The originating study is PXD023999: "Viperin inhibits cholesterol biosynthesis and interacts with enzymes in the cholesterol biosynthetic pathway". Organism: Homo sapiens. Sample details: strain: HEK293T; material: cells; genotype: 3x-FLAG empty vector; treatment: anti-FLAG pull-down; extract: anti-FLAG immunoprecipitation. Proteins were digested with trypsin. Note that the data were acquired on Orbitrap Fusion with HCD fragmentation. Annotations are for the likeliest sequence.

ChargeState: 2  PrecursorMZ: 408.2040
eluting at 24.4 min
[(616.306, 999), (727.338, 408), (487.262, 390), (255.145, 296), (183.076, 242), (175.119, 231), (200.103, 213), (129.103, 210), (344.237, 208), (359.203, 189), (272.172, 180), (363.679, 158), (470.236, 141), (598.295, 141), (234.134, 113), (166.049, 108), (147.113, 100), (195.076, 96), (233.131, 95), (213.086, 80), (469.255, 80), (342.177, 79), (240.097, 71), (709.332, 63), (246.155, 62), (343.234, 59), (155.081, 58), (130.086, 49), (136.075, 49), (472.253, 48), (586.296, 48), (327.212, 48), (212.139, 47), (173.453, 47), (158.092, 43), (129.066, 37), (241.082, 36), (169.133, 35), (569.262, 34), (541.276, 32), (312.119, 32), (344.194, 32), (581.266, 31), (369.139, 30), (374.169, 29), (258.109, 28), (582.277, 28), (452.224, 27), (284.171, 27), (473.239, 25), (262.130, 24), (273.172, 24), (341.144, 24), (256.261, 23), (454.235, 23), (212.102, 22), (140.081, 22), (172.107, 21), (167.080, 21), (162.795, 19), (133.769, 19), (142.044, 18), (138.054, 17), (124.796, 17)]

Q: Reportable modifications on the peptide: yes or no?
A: Modifications to report: none.

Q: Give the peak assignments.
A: 175.119: y1 | 272.172: y2 | 359.203: y3 | 487.262: y4 | 616.306: y5 | 200.103: b2 | 158.092: y1-NH3 | 255.145: y2-NH3 | 342.177: y3-NH3 | 469.255: y4-H2O | 470.236: y4-NH3 | 598.295: y5-H2O | 727.338: y6-NH3 | 363.679: y6-H2O 2+ | 183.076: b2-NH3 | 312.119: b3-NH3 | 172.107: a2 | 240.097: int(QE-H2O) | 258.109: int(QE)

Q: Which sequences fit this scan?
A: AQEQSPR
Confidence in the match: 0.99

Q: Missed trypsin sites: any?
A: None present.

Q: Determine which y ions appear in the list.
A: y1, y2, y3, y4 and y5.